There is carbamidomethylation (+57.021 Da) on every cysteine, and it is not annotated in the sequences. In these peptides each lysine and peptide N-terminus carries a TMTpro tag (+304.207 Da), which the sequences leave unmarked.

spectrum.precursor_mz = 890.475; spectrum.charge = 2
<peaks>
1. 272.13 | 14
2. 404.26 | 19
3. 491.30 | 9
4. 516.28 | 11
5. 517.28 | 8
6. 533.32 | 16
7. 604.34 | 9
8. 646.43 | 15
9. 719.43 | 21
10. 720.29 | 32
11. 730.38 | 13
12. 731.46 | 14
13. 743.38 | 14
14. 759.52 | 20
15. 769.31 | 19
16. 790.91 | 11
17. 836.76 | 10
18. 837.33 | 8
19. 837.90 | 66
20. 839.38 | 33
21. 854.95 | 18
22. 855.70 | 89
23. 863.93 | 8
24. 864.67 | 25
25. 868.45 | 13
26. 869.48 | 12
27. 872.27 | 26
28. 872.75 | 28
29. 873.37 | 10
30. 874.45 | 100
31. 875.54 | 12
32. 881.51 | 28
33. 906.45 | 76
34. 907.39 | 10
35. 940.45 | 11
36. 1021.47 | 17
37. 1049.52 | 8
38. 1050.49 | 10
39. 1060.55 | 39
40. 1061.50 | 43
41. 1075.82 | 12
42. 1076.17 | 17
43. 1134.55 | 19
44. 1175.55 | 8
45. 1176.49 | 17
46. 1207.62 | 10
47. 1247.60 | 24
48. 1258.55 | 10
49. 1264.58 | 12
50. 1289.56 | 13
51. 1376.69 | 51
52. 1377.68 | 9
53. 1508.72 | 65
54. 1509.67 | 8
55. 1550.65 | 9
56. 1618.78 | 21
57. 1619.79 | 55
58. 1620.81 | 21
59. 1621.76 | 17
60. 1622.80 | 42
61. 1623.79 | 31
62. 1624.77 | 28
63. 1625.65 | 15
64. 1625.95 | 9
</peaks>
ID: VELLDGEFTAEPR (0.99)
Modifications: only the fixed ones
Formula: C73[13C]7H127N17[15N]2O26
Theoretical neutral mass: 1778.9375 Da
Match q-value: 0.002
Protein: histidine kinase (KY5_0643c, A0A291Q1P7)
Residues: 402-414
Residues whose order the peaks leave open: G6-E7, T9-E11, P12-R13
Fragment matches:
<peaks>
1. 272.13 | 14 <y(2)+>
2. 404.26 | 19 <b(1)+>
3. 491.30 | 9 <none>
4. 516.28 | 11 <b(2)-NH3+>
5. 517.28 | 8 <none>
6. 533.32 | 16 <b(2)+>
7. 604.34 | 9 <none>
8. 646.43 | 15 <b(3)+>
9. 719.43 | 21 <none>
10. 720.29 | 32 <y(6)+>
11. 730.38 | 13 <none>
12. 731.46 | 14 <a(4)+>
13. 743.38 | 14 <none>
14. 759.52 | 20 <b(4)+>
15. 769.31 | 19 <none>
16. 790.91 | 11 <none>
17. 836.76 | 10 <none>
18. 837.33 | 8 <none>
19. 837.90 | 66 <none>
20. 839.38 | 33 <none>
21. 854.95 | 18 <none>
22. 855.70 | 89 <none>
23. 863.93 | 8 <none>
24. 864.67 | 25 <none>
25. 868.45 | 13 <none>
26. 869.48 | 12 <none>
27. 872.27 | 26 <none>
28. 872.75 | 28 <none>
29. 873.37 | 10 <none>
30. 874.45 | 100 <b(5)+>
31. 875.54 | 12 <b(5)+ isotope>
32. 881.51 | 28 <parent-H2O++>
33. 906.45 | 76 <y(8)+>
34. 907.39 | 10 <y(8)+ isotope>
35. 940.45 | 11 <none>
36. 1021.47 | 17 <y(9)+>
37. 1049.52 | 8 <none>
38. 1050.49 | 10 <none>
39. 1060.55 | 39 <b(7)+>
40. 1061.50 | 43 <none>
41. 1075.82 | 12 <none>
42. 1076.17 | 17 <none>
43. 1134.55 | 19 <y(10)+>
44. 1175.55 | 8 <none>
45. 1176.49 | 17 <none>
46. 1207.62 | 10 <b(8)+>
47. 1247.60 | 24 <y(11)+>
48. 1258.55 | 10 <none>
49. 1264.58 | 12 <none>
50. 1289.56 | 13 <none>
51. 1376.69 | 51 <y(12)+>
52. 1377.68 | 9 <y(12)+ isotope>
53. 1508.72 | 65 <b(11)+>
54. 1509.67 | 8 <b(11)+ isotope>
55. 1550.65 | 9 <none>
56. 1618.78 | 21 <none>
57. 1619.79 | 55 <none>
58. 1620.81 | 21 <none>
59. 1621.76 | 17 <none>
60. 1622.80 | 42 <none>
61. 1623.79 | 31 <none>
62. 1624.77 | 28 <none>
63. 1625.65 | 15 <none>
64. 1625.95 | 9 <none>
</peaks>

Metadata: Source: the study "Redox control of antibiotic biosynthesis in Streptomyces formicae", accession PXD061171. Sample species: Streptomyces formicae. The peptides come from proteins digested with trypsin. The fragmentation method was CID, and the measurements were made on Orbitrap Eclipse. The fragment scans are low resolution (about ±0.5 m/z).